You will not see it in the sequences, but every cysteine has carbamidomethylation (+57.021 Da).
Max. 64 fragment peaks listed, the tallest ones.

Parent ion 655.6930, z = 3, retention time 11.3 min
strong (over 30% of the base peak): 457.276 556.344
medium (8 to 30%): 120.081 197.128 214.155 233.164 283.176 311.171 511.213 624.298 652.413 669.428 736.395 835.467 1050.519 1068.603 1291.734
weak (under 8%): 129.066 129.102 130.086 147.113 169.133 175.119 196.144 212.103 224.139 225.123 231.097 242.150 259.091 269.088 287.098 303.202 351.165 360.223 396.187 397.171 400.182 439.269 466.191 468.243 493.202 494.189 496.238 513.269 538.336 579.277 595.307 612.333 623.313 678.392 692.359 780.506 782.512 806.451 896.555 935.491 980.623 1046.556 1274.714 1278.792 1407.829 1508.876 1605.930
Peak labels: 175.119 (y1), 652.413 (y6), 780.506 (y7), 980.623 (y9), 1278.792 (y13), 1407.829 (y14), 1508.876 (y15), 1605.930 (y16), 259.091 (b2), 538.336 (y5-NH3), 231.097 (a2)
First choice: EETPTEGGALSLKPGLPIR (confidence 0.90)
Monoisotopic mass: 1964.0579 Da; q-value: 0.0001; Order not fixed by the main ion series: G7-L10, S11-L12, P14-I18

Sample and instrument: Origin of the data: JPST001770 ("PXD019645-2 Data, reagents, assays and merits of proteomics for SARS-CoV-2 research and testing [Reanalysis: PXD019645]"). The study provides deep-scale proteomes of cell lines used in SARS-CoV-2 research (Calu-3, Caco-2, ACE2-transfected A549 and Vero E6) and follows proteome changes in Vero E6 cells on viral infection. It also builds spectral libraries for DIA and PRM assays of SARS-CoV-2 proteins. Protein digestion was performed with trypsin. The instrument used was Orbitrap Fusion Lumos.